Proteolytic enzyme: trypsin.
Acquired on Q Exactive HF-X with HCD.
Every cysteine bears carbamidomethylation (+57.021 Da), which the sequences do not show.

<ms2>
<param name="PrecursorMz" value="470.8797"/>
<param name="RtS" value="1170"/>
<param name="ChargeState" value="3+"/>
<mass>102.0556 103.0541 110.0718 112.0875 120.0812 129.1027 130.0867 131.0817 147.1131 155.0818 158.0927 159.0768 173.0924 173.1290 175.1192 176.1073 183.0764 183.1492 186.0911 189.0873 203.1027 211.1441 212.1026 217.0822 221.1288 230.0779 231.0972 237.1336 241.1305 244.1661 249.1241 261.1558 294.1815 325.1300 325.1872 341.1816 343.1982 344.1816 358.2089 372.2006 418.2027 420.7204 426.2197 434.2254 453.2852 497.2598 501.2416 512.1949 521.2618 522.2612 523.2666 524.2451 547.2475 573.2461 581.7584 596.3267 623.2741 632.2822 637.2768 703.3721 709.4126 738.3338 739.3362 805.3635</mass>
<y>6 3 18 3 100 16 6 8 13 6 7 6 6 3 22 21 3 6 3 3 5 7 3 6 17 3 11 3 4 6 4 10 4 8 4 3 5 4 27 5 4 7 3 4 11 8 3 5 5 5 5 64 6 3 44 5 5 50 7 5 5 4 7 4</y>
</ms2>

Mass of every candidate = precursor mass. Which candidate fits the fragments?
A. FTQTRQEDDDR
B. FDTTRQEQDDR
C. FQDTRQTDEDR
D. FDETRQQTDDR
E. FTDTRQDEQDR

Candidate E, FTDTRQDEQDR. In terms of matched b and y ions, the counts are 5 for A, 3 for B, 2 for C, 2 for D and 7 for E.

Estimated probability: 99%
Fragment assignments: 120.0812 imm(F); 524.2451 y8^2; 632.2822 y10^2; 581.7584 y9^2; 175.1192 y1; 221.1288 a2; 158.0927 y1-NH3; 547.2475 y4; 217.0822 int. TD; 102.0556 imm(E); 623.2741 y10-H2O^2; 249.1241 b2; 418.2027 y3; 189.0873 int. TD-CO; 501.2416 int. DTRQ; 112.0875 imm(R-NH3); 573.2461 y9-NH3^2